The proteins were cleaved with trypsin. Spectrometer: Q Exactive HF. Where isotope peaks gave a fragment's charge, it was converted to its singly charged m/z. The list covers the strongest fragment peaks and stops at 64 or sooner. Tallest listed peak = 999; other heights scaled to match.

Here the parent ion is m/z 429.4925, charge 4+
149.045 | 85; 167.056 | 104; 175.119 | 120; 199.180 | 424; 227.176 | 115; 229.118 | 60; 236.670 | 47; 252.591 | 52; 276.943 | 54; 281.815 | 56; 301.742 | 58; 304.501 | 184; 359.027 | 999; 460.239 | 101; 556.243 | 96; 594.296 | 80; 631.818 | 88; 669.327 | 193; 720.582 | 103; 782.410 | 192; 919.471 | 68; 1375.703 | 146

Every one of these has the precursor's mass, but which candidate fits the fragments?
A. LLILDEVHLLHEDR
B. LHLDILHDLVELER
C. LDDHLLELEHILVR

A. Matching the b and y ions to the spectrum gives 9 for A, 1 for B and 3 for C.

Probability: 99%
Ions assigned: 175.119 [y1], 556.243 [y4], 669.327 [y5], 782.410 [y6], 919.471 [y7], 460.239 [y7++], 631.818 [y10++], 1375.703 [y11], 227.176 [b2], 199.180 [a2], 229.118 [int. LD]